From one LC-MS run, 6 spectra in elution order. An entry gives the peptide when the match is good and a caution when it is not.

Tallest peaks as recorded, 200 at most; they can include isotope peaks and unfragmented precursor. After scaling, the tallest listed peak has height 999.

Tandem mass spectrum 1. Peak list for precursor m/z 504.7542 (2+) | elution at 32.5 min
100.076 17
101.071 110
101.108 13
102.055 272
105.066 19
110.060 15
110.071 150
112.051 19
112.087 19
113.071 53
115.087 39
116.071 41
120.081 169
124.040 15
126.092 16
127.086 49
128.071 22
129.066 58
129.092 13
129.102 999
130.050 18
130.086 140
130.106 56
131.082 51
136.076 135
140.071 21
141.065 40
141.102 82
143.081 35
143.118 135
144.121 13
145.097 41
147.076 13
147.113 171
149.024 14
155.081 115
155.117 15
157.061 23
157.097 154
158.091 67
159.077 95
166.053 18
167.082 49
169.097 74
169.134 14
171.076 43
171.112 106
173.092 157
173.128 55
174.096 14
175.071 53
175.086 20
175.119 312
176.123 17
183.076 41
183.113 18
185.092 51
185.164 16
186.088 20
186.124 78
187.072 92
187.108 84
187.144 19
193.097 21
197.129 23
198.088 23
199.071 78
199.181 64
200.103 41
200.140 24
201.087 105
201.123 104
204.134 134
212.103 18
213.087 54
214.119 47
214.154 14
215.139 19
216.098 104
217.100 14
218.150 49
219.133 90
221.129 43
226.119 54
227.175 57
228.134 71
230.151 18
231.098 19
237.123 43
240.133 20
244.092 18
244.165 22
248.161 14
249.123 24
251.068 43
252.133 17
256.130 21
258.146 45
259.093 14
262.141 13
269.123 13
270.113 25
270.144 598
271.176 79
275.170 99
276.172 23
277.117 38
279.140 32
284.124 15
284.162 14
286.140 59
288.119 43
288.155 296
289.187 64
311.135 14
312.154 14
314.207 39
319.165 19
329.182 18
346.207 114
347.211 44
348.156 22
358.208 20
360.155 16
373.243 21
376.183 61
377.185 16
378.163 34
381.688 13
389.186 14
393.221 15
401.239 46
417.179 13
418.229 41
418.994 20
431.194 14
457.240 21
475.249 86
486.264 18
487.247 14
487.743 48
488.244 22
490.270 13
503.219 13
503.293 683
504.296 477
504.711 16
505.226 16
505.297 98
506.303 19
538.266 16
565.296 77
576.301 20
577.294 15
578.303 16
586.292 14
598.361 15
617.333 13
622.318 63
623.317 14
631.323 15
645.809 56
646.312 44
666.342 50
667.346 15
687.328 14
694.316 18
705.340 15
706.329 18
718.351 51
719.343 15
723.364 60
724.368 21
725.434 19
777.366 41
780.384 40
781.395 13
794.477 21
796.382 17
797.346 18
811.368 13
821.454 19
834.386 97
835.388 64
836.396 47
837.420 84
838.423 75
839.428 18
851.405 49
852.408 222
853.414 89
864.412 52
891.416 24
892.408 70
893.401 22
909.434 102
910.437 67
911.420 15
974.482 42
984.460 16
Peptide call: VGETFE(cam)AAK (confidence 0.55); VGE(cam)TFEAAK (confidence 0.10)
The peaks do not settle the modification site.
Annotated peaks under the best match: y1 at 147.113 | y2 at 218.150 | y3 at 289.187 | y4 at 475.249 | y5 at 622.318 | y6 at 723.364 | y7 at 852.408 | y8 at 909.434 | b2 at 157.097 | b3 at 286.140 | y1-NH3 at 130.086 | y2-H2O at 200.140 | y2-NH3 at 201.123 | y3-H2O at 271.176 | y4-H2O at 457.240 | y8-H2O at 891.416 | y8-NH3 at 892.408 | a2 at 129.102 | a3 at 258.146 | int. GET at 288.119 | int. ETF-H2O at 360.155 | int. ETF at 378.163 | imm. K at 101.108 | imm. E at 102.055 | imm. F at 120.081 | a2 isotope at 130.106 | y5 isotope at 623.317 | y6 isotope at 724.368 | y7 isotope at 853.414 | y8 isotope at 910.437

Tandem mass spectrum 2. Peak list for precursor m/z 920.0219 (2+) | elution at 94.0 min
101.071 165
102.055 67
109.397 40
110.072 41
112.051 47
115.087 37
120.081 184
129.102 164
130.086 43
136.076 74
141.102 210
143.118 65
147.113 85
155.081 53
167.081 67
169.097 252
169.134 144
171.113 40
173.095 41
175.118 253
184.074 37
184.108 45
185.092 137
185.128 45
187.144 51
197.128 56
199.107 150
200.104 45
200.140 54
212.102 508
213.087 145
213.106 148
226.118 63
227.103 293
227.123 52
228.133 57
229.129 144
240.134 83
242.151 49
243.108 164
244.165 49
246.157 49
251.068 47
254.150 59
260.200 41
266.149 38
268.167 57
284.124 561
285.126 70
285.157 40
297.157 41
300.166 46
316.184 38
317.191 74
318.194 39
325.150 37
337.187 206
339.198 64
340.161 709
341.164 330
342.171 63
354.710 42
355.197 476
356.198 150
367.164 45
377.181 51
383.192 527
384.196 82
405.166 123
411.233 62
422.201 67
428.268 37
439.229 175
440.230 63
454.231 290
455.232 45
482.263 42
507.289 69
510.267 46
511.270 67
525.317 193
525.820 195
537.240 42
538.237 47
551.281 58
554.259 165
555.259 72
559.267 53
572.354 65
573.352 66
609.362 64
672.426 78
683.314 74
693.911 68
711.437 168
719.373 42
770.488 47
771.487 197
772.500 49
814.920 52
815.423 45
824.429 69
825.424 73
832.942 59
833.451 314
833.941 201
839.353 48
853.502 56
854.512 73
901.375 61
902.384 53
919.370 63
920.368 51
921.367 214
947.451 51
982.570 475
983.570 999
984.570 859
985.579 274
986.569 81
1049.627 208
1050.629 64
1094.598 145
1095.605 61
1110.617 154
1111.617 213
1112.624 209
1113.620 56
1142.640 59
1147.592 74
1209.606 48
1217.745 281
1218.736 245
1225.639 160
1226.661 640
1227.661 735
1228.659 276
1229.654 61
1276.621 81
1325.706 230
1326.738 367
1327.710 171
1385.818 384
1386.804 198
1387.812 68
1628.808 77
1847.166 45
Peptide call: (+26)-AEGVAPAPAPVAAPLVSAPK (confidence 0.90)
Share of listed intensity explained: 26% | Backbone bonds with an ion: 13 of 19 | Residues whose order the peaks leave open: A1-E2, P10-V11, L15-A18
Annotated peaks: y1 at 147.113 | y2 at 244.165 | y7 at 711.437 | y9 at 853.502 | y11 at 1049.627 | y11 2+ at 525.317 | y13 at 1217.745 | y13 2+ at 609.362 | y15 at 1385.818 | b2 at 227.103 | b3 at 284.124 | b4 at 383.192 | b5 at 454.231 | b6 at 551.281 | b8 at 719.373 | b14 at 1225.639 | y1-H2O at 129.102 | y1-NH3 at 130.086 | a2 at 199.107 | a4 at 355.197 | int. GVA at 228.133 | int. APA at 240.134 | int. VAA at 242.151 | int. PAP at 266.149 | int. VAP at 268.167 | int. APAP at 337.187 | int. PAPVAA at 507.289 | imm. E at 102.055 | b3 isotope at 285.126 | a4 isotope at 356.198 | b4 isotope at 384.196 | b5 isotope at 455.232 | y11 2+ isotope at 525.820 | y11 isotope at 1050.629

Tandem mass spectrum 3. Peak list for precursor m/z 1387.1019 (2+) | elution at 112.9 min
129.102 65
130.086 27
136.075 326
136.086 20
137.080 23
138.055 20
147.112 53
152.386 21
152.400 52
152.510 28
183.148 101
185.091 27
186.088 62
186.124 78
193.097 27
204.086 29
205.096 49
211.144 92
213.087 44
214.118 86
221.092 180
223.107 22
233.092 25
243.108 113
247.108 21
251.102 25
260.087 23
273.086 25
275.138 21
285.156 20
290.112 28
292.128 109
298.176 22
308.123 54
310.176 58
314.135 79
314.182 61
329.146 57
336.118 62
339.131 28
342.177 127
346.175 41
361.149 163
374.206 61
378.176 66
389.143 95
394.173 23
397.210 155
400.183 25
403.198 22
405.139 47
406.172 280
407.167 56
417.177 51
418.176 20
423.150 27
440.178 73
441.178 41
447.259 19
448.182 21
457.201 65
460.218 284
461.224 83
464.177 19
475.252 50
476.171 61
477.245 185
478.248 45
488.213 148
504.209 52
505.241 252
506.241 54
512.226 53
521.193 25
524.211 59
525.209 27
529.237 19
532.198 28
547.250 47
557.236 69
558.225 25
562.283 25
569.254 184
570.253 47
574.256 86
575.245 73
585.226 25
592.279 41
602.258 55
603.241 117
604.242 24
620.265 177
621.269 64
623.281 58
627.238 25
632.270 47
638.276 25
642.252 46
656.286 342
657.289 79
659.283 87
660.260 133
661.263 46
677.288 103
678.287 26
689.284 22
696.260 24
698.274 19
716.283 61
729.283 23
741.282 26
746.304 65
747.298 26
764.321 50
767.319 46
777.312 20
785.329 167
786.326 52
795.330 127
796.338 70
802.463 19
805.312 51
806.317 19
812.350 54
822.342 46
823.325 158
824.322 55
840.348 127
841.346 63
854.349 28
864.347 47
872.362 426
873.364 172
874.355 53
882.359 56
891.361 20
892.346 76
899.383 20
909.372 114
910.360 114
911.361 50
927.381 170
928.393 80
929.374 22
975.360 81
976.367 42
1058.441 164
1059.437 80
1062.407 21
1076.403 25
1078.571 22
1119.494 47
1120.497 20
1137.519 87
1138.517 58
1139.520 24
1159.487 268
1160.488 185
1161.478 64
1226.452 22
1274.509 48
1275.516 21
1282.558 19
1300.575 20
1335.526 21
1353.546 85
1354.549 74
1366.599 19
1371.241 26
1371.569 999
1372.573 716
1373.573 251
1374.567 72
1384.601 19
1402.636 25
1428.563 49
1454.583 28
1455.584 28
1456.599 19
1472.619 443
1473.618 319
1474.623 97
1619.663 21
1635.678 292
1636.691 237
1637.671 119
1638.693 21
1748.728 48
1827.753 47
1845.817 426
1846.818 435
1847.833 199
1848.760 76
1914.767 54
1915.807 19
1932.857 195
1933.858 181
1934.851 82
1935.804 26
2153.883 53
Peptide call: YGANVDGYSPIYTPDTWSESGDSYK as its M+1 isotope (confidence 0.99)
Elemental formula: C124H170N28O45 | Share of listed intensity explained: 76% | Backbone bonds with an ion: 21 of 24 | Species: Chlorella vulgaris | Residues whose order the peaks leave open: Y1-G2, P10-I11, G21-D22
Annotated peaks: y1 at 147.112 | y2 at 310.176 | y3 at 397.210 | y5 at 569.254 | y6 at 656.286 | y7 at 785.329 | y8 at 872.362 | y9 at 1058.441 | y10 at 1159.487 | y11 at 1274.509 | y12 at 1371.569 | y13 at 1472.619 | y14 at 1635.678 | y16 at 1845.817 | y17 at 1932.857 | b2 at 221.092 | b3 at 292.128 | b4 at 406.172 | b5 at 505.241 | b6 at 620.265 | b7 at 677.288 | b8 at 840.348 | b9 at 927.381 | b11 at 1137.519 | b12 at 1300.575 | y1-H2O at 129.102 | y1-NH3 at 130.086 | y6-H2O at 638.276 | y7-H2O at 767.319 | y8-H2O at 854.349 | y12-H2O at 1353.546 | y17-NH3 at 1915.807 | b4-NH3 at 389.143 | b5-NH3 at 488.213 | b6-H2O at 602.258 | b6-NH3 at 603.241 | b7-H2O at 659.283 | b7-NH3 at 660.260 | b8-H2O at 822.342 | b8-NH3 at 823.325 | b9-H2O at 909.372 | b9-NH3 at 910.360 | b12-H2O at 1282.558 | b13-NH3 at 1384.601 | a2 at 193.097 | a4 at 378.176 | a5 at 477.245 | a9 at 899.383 | int. PI-CO at 183.148 | int. SP at 185.091 | int. AN at 186.088 | int. NV-CO at 186.124 | int. PI at 211.144 | int. PD at 213.087 | int. NV at 214.118 | int. YS-CO at 223.107 | int. YS-H2O at 233.092 | int. GAN at 243.108 | int. YS at 251.102 | int. SGD at 260.087 | int. ANV at 285.156 | int. GYS-H2O at 290.112 | int. SPI at 298.176 | int. GYS at 308.123 | int. TPD at 314.135 | int. NVD at 329.146 | int. DGY at 336.118 | int. GANV at 342.177 | int. PIY at 374.206 | int. ANVD at 400.183 | int. DGYS at 423.150 | int. PIYT at 475.252 | int. TWSE at 504.209 | int. PDTWSE at 716.283 | imm. Y at 136.075 | imm. Y isotope at 137.080 | a5 isotope at 478.248 | b5 isotope at 506.241 | y5 isotope at 570.253 | b6-NH3 isotope at 604.242 | b6 isotope at 621.269 | y6 isotope at 657.289 | b7-NH3 isotope at 661.263 | b7 isotope at 678.287 | y7 isotope at 786.326 | b8-NH3 isotope at 824.322 | b8 isotope at 841.346 | y8 isotope at 873.364 | b9-NH3 isotope at 911.361 | b9 isotope at 928.393 | y9 isotope at 1059.437 | b11 isotope at 1138.517 | b11 2nd isotope at 1139.520 | y10 isotope at 1160.488 | y11 isotope at 1275.516 | y12-H2O isotope at 1354.549 | y12 isotope at 1372.573 | y12 2nd isotope at 1373.573 | y12 3rd isotope at 1374.567 | y13 isotope at 1473.618 | y13 2nd isotope at 1474.623 | y14 isotope at 1636.691 | y16 isotope at 1846.818 | y16 2nd isotope at 1847.833 | y17 isotope at 1933.858 | y17 2nd isotope at 1934.851

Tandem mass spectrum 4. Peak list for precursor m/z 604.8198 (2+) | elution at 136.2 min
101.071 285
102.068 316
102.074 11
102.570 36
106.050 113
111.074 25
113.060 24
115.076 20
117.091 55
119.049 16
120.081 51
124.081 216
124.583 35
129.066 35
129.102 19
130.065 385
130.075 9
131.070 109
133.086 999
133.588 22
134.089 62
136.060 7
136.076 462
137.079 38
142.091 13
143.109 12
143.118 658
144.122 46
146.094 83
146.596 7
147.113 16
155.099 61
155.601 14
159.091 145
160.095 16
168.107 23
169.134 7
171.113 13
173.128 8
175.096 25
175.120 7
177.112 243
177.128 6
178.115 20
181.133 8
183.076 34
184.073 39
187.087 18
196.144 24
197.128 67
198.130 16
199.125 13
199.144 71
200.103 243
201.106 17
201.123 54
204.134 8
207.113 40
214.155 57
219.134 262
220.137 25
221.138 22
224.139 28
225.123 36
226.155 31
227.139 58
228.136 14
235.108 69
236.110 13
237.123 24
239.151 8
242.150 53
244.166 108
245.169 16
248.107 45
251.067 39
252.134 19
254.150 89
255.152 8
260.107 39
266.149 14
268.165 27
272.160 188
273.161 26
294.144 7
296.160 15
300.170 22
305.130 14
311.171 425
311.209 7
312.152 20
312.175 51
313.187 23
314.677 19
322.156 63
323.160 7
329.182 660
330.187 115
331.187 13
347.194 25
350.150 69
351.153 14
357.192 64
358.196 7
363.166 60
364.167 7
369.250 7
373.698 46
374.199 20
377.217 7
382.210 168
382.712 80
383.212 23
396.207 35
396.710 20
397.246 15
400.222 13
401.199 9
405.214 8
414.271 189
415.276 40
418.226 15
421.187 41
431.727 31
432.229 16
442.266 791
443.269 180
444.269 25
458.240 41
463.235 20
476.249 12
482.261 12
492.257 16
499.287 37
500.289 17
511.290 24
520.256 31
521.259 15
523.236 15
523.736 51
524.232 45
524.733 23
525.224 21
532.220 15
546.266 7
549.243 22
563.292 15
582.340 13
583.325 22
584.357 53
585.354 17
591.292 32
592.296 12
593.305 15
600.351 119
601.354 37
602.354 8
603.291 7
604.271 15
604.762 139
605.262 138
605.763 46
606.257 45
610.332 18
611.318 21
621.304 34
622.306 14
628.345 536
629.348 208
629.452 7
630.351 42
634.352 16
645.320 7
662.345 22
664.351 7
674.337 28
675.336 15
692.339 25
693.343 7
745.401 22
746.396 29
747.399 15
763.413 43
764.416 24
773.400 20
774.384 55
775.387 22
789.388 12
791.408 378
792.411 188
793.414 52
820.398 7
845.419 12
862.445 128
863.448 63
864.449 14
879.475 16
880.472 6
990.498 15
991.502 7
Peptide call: (cam)-ITGLWYAQLS (confidence 0.75)
Annotated peaks: y1 at 106.050 | y2 at 219.134 | y3 at 347.194 | y4 at 418.226 | b1 at 171.113 | b2 at 272.160 | b3 at 329.182 | b4 at 442.266 | b5 at 628.345 | b6 at 791.408 | b7 at 862.445 | b8 at 990.498 | y2-H2O at 201.123 | y4-H2O at 400.222 | y4-NH3 at 401.199 | b2-H2O at 254.150 | b3-H2O at 311.171 | b5-H2O at 610.332 | b6-H2O at 773.400 | a1 at 143.118 | a2 at 244.166 | a4 at 414.271 | a5 at 600.351 | a6 at 763.413 | int. AQ at 200.103 | int. YA-CO at 207.113 | int. QL-CO at 214.155 | int. YA at 235.108 | int. QL at 242.150 | int. LW at 300.170 | int. AQL at 313.187 | int. WY-CO at 322.156 | int. WY at 350.150 | int. GLW at 357.192 | int. YAQ at 363.166 | int. WYA at 421.187 | int. TGLW at 458.240 | int. LWY at 463.235 | int. YAQL at 476.249 | int. GLWY at 520.256 | int. WYAQ at 549.243 | imm. Q at 101.071 | imm. Y at 136.076 | imm. W at 159.091 | imm. Q isotope at 102.074 | imm. Y isotope at 137.079 | a1 isotope at 144.122 | imm. W isotope at 160.095 | int. AQ isotope at 201.106 | y2 isotope at 220.137 | int. YA isotope at 236.110 | a2 isotope at 245.169 | b2-H2O isotope at 255.152 | b2 isotope at 273.161 | b3-H2O isotope at 312.175 | int. WY-CO isotope at 323.160 | b3 isotope at 330.187 | b3 2nd isotope at 331.187 | int. WY isotope at 351.153 | int. GLW isotope at 358.196 | int. YAQ isotope at 364.167 | a4 isotope at 415.276 | b4 isotope at 443.269 | b4 2nd isotope at 444.269 | int. GLWY isotope at 521.259 | a5 isotope at 601.354 | a5 2nd isotope at 602.354 | b5 isotope at 629.348 | b5 2nd isotope at 630.351 | a6 isotope at 764.416 | b6 isotope at 792.411 | b6 2nd isotope at 793.414 | b7 isotope at 863.448 | b7 2nd isotope at 864.449 | b8 isotope at 991.502

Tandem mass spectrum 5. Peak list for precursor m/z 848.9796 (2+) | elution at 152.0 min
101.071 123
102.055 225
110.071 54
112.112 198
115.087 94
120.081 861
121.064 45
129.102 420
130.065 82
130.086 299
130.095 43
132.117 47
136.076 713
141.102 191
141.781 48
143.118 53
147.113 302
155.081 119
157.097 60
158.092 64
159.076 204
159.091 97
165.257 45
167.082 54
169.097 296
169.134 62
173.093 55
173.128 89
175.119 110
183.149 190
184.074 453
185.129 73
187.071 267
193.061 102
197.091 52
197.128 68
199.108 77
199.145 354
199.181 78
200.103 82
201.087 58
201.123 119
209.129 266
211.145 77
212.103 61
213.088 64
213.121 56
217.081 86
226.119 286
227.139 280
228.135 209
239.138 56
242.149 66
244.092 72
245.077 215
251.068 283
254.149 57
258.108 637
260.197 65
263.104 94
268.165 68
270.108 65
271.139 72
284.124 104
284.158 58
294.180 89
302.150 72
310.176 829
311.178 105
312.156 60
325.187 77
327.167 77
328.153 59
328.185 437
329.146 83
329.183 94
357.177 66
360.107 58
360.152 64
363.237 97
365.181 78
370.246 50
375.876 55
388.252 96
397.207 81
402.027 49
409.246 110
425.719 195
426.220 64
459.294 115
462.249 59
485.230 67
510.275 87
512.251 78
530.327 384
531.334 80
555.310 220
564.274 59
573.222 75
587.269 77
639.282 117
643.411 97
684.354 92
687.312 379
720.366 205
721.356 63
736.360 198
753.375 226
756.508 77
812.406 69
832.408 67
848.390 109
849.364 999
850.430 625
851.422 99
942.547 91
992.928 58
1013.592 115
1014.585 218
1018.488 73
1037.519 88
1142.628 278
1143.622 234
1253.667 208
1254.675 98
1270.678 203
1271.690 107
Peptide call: (+26)-ISTVQEAADLIAAQIK (confidence 0.90)
Share of listed intensity explained: 38% | Backbone bonds with an ion: 13 of 15 | Species: Chlorella vulgaris | Residues whose order the peaks leave open: I1-S2, A8-D9
Annotated peaks: y1 at 147.113 | y2 at 260.197 | y3 at 388.252 | y4 at 459.294 | y5 at 530.327 | y6 at 643.411 | y7 at 756.508 | y9 at 942.547 | y10 at 1013.592 | y11 at 1142.628 | y12 at 1270.678 | b2 at 227.139 | b3 at 328.185 | b5 at 555.310 | b6 at 684.354 | y1-H2O at 129.102 | y1-NH3 at 130.086 | y3-H2O at 370.246 | y12-NH3 at 1253.667 | b2-H2O at 209.129 | b3-H2O at 310.176 | b4-H2O at 409.246 | b10-NH3 at 1037.519 | a1 at 112.112 | a2 at 199.145 | int. AAD at 258.108 | int. AAQ at 271.139 | int. QEA at 329.146 | int. TVQ at 329.183 | int. VQE at 357.177 | imm. Q at 101.071 | imm. E at 102.055 | b3-H2O isotope at 311.178 | y5 isotope at 531.334 | y11 isotope at 1143.622 | y12-NH3 isotope at 1254.675 | y12 isotope at 1271.690

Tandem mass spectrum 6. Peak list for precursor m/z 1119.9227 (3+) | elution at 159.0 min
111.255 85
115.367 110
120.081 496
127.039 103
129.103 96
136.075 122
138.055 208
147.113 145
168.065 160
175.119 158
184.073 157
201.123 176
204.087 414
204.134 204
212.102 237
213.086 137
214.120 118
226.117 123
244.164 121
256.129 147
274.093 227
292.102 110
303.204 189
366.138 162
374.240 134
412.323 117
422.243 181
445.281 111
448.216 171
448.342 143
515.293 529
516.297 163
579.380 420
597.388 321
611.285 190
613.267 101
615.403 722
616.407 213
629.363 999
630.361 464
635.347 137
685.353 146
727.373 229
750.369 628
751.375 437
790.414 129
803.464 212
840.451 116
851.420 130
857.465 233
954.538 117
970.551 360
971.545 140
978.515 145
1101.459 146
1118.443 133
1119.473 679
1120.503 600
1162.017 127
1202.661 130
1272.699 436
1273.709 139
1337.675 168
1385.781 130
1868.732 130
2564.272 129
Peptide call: AASLLNDPPVQGGVDPTGLGGPMEILDIPSAAVGK as its M+1 isotope (confidence 0.90)
Elemental formula: C147H242N38O49S | Share of listed intensity explained: 26% | Backbone bonds with an ion: 10 of 34 | Species: Chlorella vulgaris | Residues whose order the peaks leave open: A1-D7, P8-V10, Q11-I25, D27-I28, P29-S30
Annotated peaks: y1 at 147.113 | y2 at 204.134 | y3 at 303.204 | y4 at 374.240 | y5 at 445.281 | y7 at 629.363 | y9 at 857.465 | y10 at 970.551 | b7 at 685.353 | b10 at 978.515 | y1-H2O at 129.103 | y9-NH3 at 840.451 | b3-H2O at 212.102 | int. GGV at 214.120 | int. PTG at 256.129 | int. PPVQ at 422.243 | y7 isotope at 630.361

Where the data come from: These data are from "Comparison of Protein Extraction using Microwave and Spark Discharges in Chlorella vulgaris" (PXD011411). Biological source: Chlorella vulgaris. The digest was prepared with trypsin. Spectra were acquired by HCD fragmentation; the instrument was Q Exactive.